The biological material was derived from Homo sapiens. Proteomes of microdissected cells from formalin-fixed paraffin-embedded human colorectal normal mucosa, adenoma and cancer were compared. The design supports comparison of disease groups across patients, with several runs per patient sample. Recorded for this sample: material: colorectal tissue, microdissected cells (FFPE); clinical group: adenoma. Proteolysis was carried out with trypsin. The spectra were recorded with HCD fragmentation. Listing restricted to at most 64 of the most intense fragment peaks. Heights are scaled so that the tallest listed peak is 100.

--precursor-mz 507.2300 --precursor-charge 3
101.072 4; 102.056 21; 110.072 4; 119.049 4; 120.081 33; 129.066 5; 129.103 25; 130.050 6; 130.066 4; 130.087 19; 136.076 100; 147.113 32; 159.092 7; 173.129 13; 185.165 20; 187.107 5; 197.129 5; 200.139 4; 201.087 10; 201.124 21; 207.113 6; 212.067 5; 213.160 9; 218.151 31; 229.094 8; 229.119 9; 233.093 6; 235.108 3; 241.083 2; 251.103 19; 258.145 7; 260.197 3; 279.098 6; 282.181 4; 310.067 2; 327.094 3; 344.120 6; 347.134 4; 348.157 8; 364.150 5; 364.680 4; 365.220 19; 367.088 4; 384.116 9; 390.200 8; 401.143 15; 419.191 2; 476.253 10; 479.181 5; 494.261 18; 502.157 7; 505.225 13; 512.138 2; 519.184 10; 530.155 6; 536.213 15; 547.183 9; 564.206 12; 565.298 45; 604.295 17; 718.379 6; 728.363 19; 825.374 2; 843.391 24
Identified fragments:
y1: 147.11
y2: 218.15
y3: 365.22
y4: 494.26
y5: 565.30
y6: 728.36
y7: 843.39
b2: 229.09
b3: 344.12
b4: 401.14
b5: 564.21
y1-H2O: 129.10
y1-NH3: 130.09
y2-H2O: 200.14
y2-NH3: 201.12
y4-H2O: 476.25
y7-H2O: 825.37
b2-NH3: 212.07
b3-NH3: 327.09
b4-NH3: 384.12
b5-NH3: 547.18
a5: 536.21
internal AE: 201.09
internal YA-CO: 207.11
internal ID: 229.12
internal YA: 235.11
internal DY-CO: 251.10
internal DY: 279.10
internal AEF: 348.16
internal YAE: 364.15
internal AEFA: 419.19
internal DYAE: 479.18
Imm-E: 102.06
Imm-F: 120.08
Imm-Y: 136.08
Sequences that fit:
#1 NNDGYIDYAEFAK: 99%
Modifications: none; Elemental formula: C68H94N16O24; Monoisotopic mass: 1518.6627 Da; Precursor error: +3.6 ppm; Share of listed intensity explained: 75%; Protein match: Multiple coagulation factor deficiency protein 2 (MCFD2, Q8NI22); Location: 131-143; Species: Homo sapiens; Neutral mass: 1518.668 Da; Residues the ladder does not order: none